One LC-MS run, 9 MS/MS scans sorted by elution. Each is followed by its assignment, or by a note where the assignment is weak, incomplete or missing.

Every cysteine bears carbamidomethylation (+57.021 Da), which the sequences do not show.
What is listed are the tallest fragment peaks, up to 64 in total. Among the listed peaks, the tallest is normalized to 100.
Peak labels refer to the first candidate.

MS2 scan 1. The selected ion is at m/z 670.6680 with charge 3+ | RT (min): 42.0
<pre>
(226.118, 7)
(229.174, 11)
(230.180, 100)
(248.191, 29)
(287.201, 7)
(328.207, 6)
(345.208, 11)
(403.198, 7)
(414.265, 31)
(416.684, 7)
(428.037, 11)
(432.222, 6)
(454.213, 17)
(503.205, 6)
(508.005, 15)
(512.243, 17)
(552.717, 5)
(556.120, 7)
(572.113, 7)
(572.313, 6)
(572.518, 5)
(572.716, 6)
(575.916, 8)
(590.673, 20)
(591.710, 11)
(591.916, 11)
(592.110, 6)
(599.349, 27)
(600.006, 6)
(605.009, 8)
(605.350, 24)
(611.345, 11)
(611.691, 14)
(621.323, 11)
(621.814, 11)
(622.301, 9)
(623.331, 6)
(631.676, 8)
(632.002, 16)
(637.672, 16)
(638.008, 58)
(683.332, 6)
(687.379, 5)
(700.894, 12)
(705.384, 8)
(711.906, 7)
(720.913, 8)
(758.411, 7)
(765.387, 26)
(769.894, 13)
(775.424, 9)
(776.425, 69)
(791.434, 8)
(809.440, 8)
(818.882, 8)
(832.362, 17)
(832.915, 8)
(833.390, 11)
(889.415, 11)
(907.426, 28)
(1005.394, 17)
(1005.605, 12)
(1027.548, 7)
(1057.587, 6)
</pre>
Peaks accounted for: y2-H2O+ = 230.180, b8+ = 776.425, precursor-H3PO4+++ = 638.008, y4-H3PO4+ = 414.265, y2+ = 248.191, y8-H3PO4+ = 907.426, y4+ = 512.243, y8-H3PO4++ = 454.213, y8+ = 1005.394, y14-H3PO4++ = 769.894, b14-H3PO4++ = 700.894, b10+ = 1005.605, b7+ = 705.384, y14++ = 818.882, b16-H3PO4++ = 832.915, b8-H2O+ = 758.411, internal-PFSA = 403.198, internal-GPK[+4.0251] = 287.201, y8++ = 503.205, b7-H2O+ = 687.379
ID: SGPK[+4.0251]PFSAPK[+4.0251]PQTS[+79.9663]PS[+79.9663]PK[+4.0251]
Match probability: 0.85
Could also be: SGPK[+4.0251]PFSAPK[+4.0251]PQT[+79.9663]SPS[+79.9663]PK[+4.0251] - 0.05
The doubt is over which residue is modified.

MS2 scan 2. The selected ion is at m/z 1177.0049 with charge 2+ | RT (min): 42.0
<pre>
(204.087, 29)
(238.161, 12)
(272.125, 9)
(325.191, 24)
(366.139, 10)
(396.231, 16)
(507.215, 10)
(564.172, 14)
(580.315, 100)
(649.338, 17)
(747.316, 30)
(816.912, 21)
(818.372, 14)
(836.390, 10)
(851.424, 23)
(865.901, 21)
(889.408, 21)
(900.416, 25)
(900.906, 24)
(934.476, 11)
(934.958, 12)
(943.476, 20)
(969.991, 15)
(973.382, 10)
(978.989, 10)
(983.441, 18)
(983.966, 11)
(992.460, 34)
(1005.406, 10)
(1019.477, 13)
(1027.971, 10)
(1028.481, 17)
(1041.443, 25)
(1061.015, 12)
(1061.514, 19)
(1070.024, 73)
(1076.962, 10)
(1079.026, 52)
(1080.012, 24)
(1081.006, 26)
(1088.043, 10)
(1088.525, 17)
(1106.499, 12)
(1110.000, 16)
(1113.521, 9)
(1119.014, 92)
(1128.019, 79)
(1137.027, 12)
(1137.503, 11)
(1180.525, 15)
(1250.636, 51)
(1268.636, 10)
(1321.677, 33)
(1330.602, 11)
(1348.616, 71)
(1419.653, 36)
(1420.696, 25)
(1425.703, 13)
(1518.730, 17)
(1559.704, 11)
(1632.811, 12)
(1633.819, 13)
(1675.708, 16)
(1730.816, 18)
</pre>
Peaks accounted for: y6+ = 580.315, precursor-H3PO4++ = 1128.019, y13+ = 1348.616, y13-H3PO4+ = 1250.636, y14+ = 1419.653, y20-H3PO4++ = 992.460, y14-H3PO4+ = 1321.677, y7+ = 747.316, y18-H3PO4++ = 900.416, y20++ = 1041.443, y3+ = 325.191, y17-H3PO4++ = 816.912, y17++ = 865.901, y17+ = 1730.816, y21-H3PO4++ 13C = 1028.481, y7-H3PO4+ = 649.338, y15+ = 1518.730, y4+ = 396.231, b17-H3PO4+ = 1675.708, y11+ = 1180.525, internal-PSS[+79.9663]PD = 564.172, y17-H3PO4+ 13C = 1633.819, y2+ = 238.161, y17-H3PO4+ = 1632.811, y13-H2O+ = 1330.602, y9-H2O+ = 973.382, b9-H3PO4+ = 836.390, y21-H3PO4++ = 1027.971, b10+ = 1005.406, y21++ = 1076.962, b3+ = 272.125
ID: AEAPSS[+79.9663]PDVAPAGK[+4.0251]EDS[+79.9663]PSASGR[+6.0201]
Match probability: 0.98
Could also be: none close

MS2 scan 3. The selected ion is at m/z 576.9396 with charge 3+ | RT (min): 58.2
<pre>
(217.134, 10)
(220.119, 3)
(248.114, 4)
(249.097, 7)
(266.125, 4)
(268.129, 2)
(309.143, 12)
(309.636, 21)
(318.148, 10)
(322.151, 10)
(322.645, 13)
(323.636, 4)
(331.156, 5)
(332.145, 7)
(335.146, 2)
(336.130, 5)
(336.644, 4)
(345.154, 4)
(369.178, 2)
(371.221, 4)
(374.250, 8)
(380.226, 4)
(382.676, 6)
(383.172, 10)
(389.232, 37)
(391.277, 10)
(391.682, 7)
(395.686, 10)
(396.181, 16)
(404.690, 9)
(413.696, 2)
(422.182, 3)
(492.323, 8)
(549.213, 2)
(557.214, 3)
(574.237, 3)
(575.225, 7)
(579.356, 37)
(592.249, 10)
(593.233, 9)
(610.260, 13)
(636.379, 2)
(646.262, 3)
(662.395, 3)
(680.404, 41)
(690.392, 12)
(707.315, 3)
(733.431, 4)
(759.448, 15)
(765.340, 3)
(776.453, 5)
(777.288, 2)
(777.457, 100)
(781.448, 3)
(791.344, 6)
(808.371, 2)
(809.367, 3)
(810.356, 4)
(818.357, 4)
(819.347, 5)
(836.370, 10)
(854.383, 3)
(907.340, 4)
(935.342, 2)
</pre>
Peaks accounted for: y7+ = 777.457, y6+ = 680.404, y5+ = 579.356, y7++ = 389.232, y7-H2O+ = 759.448, b6-H3PO4+ = 610.260, y3+ = 391.277, y3-NH3+ = 374.250, y4+ = 492.323, b2-NH3+ = 249.097, b3-NH3+ = 336.130, b2-H2O+ = 248.114, b2+ = 266.125, y7-H2O++ = 380.226, y6-H2O+ = 662.395, b7-H3PO4+ = 707.315, b8-H3PO4+ = 854.383, b4-H2O+ = 422.182, b3-H2O+ = 335.146
ID: QHSSTS[+79.9663]PFPTSTPLR[+6.0201]
Match probability: 0.60
Could also be: QHSST[+79.9663]SPFPTSTPLR[+6.0201] - 0.20; QHSS[+79.9663]TSPFPTSTPLR[+6.0201] - 0.15; QHS[+79.9663]STSPFPTSTPLR[+6.0201] - 0.05
The doubt is over which residue is modified.

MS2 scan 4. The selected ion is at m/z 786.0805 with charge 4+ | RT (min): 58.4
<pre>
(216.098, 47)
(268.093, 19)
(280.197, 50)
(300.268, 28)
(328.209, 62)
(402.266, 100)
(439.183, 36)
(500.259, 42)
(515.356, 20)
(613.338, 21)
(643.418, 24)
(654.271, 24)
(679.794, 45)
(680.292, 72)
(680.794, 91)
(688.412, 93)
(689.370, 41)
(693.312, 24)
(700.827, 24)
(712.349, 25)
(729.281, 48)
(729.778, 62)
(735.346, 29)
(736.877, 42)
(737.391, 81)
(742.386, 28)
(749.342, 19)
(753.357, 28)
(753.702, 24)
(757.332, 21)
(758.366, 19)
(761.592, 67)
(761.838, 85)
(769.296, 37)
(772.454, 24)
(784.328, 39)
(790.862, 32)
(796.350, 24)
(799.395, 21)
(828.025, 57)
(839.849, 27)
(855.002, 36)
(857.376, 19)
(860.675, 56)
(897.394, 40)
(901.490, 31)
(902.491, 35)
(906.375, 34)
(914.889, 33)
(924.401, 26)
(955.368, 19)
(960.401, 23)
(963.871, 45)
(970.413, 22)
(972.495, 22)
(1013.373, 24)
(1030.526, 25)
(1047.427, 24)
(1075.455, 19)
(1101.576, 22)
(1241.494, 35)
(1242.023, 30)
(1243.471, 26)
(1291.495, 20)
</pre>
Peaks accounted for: precursor-H3PO4++++ 13C = 761.838, precursor-H3PO4++++ = 761.592, y16-H3PO4++ = 963.871, y13-H3PO4++ = 784.328, b8+ = 902.491, y15-H3PO4++ = 906.375, y7+ = 901.490, y8+ = 1030.526, y12-H3PO4++ = 700.827, y5+ = 643.418, y6+ = 772.454, b9-NH3+ = 972.495, y9+ = 1101.576, y4+ = 515.356, y15++ = 955.368
ID: ALFK[+4.0251]PPEDSQDDES[+79.9663]DS[+79.9663]DAEEEQTTK[+4.0251]R[+6.0201]
Match probability: 0.90
Could also be: none close

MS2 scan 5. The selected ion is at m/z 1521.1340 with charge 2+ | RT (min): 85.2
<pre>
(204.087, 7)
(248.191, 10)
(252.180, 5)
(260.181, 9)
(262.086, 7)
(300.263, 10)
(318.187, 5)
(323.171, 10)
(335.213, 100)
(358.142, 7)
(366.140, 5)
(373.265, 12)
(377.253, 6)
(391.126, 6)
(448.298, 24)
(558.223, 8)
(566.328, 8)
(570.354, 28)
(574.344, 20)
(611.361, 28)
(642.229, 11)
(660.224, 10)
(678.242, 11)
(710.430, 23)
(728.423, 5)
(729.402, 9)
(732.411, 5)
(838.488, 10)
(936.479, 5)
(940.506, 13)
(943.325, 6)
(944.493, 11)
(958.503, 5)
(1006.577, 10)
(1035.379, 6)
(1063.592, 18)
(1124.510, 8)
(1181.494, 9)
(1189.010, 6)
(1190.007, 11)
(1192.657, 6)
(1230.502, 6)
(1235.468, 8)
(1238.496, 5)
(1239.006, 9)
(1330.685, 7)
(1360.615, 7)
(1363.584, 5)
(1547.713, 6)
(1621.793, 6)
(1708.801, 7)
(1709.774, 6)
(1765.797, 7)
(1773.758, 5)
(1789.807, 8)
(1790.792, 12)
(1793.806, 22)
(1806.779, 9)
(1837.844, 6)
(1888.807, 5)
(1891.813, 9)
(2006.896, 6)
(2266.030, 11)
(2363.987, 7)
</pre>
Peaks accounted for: y3+ = 335.213, y5+ = 611.361, y4+ = 448.298, y6+ = 710.430, y10+ = 1063.592, y22-H3PO4+ = 2266.030, b6+ = 678.242, y7+ = 838.488, b6-H2O+ = 660.224, y9+ = 1006.577, y23-NH3++ 13C = 1239.006, y17+ = 1806.779, b11+ = 1235.468, y17-NH3+ = 1789.807, internal-PMEAE = 558.223, y22+ = 2363.987, y17-H3PO4+ = 1708.801, b2+ = 262.086, internal-EPM = 358.142, y14+ = 1547.713, y19+ = 2006.896, y18-H3PO4+ = 1837.844, b9+ = 1035.379, y16-H3PO4+ = 1621.793, b3+ = 391.126, y11+ = 1192.657, y23-NH3++ = 1238.496, y3-NH3+ = 318.187
ID: TCETGEPMEAESGDTSS[+79.9663]EGPAQVYLPGR[+6.0201]
Match probability: 0.40
Could also be: TCETGEPMEAESGDTS[+79.9663]SEGPAQVYLPGR[+6.0201] - 0.35; TCETGEPMEAESGDT[+79.9663]SSEGPAQVYLPGR[+6.0201] - 0.20
The doubt is over which residue is modified.

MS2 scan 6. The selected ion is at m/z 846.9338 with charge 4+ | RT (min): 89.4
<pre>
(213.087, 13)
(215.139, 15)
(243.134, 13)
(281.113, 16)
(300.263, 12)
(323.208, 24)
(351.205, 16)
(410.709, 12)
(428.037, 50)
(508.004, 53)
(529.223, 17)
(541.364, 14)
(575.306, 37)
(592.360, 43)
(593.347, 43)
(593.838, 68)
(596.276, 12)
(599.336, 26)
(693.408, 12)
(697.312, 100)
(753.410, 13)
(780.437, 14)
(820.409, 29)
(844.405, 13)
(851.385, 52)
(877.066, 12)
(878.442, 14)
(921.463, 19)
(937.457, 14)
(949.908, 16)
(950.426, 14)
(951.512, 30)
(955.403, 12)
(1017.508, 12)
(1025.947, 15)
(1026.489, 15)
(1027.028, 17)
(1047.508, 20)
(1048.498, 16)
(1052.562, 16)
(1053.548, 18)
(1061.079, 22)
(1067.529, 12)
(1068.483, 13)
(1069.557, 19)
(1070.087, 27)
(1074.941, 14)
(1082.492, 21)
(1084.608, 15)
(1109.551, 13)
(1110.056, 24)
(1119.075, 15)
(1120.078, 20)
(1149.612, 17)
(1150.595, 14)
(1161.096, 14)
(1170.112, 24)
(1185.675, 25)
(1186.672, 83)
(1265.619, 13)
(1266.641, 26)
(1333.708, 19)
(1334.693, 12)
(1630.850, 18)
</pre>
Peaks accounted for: b7+ = 697.312, b9+ = 851.385, y6+ = 592.360, y12++ = 575.306, y10+ = 951.512, b7-H3PO4+ = 599.336, b23-NH3++ = 1110.056, y23++ = 1120.078, b11+ = 1047.508, y22++ = 1069.557, y17+ = 1630.850, b5+ = 529.223, y12+ = 1149.612, y11+ = 1052.562, internal-PGPV = 351.205, y24-NH3++ = 1161.096, y8+ = 780.437, b9-H3PO4+ = 753.410, b23-H2O++ = 1109.551, b21-H2O++ = 1017.508, y7+ = 693.408
ID: R[+6.0201]AS[+79.9663]AGPAPGPVVTAEGLHPSLPSPTGNSTPLGSSK[+4.0251]
Match probability: 0.90
Could also be: none close

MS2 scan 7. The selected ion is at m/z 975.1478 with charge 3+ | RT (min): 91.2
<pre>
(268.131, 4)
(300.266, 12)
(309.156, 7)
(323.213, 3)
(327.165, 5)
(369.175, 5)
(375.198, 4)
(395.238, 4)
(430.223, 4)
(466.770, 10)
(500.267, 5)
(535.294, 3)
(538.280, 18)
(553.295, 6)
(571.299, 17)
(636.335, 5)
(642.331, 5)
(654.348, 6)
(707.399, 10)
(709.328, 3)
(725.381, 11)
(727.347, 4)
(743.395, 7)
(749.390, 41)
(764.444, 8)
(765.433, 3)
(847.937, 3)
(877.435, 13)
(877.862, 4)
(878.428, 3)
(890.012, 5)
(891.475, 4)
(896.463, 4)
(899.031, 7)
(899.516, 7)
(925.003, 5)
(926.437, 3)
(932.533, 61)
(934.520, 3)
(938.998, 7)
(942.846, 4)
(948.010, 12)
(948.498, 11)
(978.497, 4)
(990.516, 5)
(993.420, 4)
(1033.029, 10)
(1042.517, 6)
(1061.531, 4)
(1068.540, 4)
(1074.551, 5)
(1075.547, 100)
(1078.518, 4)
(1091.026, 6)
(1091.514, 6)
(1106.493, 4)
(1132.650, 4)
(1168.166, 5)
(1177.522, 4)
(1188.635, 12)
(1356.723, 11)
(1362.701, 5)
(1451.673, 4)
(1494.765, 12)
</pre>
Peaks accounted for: y10+ = 1075.547, y7+ = 749.390, y10++ = 538.280, y11+ = 1188.635, y13+ = 1356.723, b8-H2O+ = 725.381, b8+ = 743.395, internal-PTQ-H2O = 309.156, y21++ = 1091.026, b7-H2O+ = 654.348, y28-H3PO4++ = 1362.701, internal-PTQ = 327.165, y7++ = 375.198, y9+ = 978.497, y8-H2O++ = 430.223, y3+ = 323.213
ID: TAPTSTIAPGVVM[+15.9949]ASS[+79.9663]PALPTQPAEEAAR[+6.0201]
Match probability: 0.70
Could also be: TAPTSTIAPGVVM[+15.9949]AS[+79.9663]SPALPTQPAEEAAR[+6.0201] - 0.20
The doubt is over which residue is modified.

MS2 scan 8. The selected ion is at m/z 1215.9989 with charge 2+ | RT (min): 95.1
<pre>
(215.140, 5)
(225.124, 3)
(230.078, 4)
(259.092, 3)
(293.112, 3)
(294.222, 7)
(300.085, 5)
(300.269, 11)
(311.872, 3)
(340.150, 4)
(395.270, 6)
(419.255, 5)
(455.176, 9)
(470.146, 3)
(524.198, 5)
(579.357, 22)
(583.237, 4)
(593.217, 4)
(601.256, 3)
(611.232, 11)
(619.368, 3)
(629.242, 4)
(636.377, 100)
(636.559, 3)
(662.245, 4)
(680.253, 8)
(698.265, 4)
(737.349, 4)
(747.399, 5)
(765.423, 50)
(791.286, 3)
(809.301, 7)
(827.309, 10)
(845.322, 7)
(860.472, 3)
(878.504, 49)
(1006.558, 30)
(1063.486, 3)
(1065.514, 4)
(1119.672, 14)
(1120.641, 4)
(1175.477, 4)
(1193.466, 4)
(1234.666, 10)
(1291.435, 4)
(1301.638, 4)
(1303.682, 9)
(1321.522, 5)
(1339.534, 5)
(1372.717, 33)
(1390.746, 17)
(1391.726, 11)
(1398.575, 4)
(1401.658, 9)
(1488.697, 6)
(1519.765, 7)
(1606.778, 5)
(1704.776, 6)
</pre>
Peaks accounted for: y6+ = 636.377, y7+ = 765.423, y8+ = 878.504, y9+ = 1006.558, y5+ = 579.357, y13-H3PO4+ = 1390.746, y11+ = 1234.666, y12-H3PO4+ = 1303.682, y12+ = 1401.658, b4-H2O+ = 455.176, y2+ = 294.222, b8-H3PO4+ = 845.322, y14-H3PO4+ = 1519.765, y3+ = 395.270, y13+ = 1488.697, y15+ = 1704.776, y7-H2O+ = 747.399, a2+ = 215.140, y15-H3PO4+ = 1606.778, b6-H3PO4+ = 629.242, b3-H2O+ = 340.150, b2-H2O+ = 225.124
ID: ELDDS[+79.9663]SSESS[+79.9663]DLQLEGPSTLR[+6.0201]
Match probability: 0.60
Could also be: ELDDSS[+79.9663]SESS[+79.9663]DLQLEGPSTLR[+6.0201] - 0.35
The doubt is over which residue is modified.

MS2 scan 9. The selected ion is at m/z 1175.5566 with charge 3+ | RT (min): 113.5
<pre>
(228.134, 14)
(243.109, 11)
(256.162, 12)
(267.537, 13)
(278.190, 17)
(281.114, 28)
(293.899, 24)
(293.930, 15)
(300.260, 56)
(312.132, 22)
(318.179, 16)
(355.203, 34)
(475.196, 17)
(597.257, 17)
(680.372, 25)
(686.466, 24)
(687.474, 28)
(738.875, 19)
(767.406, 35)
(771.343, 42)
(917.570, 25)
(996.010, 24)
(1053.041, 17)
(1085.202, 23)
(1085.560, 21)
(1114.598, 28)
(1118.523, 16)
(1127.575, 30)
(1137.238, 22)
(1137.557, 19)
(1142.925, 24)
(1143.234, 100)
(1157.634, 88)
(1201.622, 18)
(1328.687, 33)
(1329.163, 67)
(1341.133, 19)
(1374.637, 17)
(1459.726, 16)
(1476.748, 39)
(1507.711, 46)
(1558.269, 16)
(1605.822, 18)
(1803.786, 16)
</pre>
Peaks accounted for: b8-H3PO4+ = 771.343, y13+ = 1476.748, y7+ = 767.406, y3+ = 355.203, y25++ = 1328.687, y10+ = 1114.598, y6+ = 680.372, y19++ = 996.010, precursor-H3PO4+++ = 1142.925, b3+ = 312.132, y13++ = 738.875, y14+ = 1605.822, y11+ = 1201.622, b4+ = 475.196, y13-NH3+ = 1459.726, y30-H3PO4++ = 1558.269
ID: SSHYGGS[+79.9663]LPNVNQIGSGLAEFQSPLHSPLDSSR[+6.0201]
Match probability: 0.90
Could also be: none close

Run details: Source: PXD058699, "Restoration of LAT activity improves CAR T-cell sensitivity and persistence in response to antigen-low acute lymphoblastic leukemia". The sample was sourced from Homo sapiens. The sample: strain: Jurkat (CD22BBz CAR clone) co-incubated with NALM6; material: cells; time: 15 min co-incubation; extract: phosphopeptides (TiO2 and Fe-NTA enrichment); fraction: high pH fraction 5. enzyme=trypsin. MS instrument: Q Exactive HF-X | fragmentation: HCD.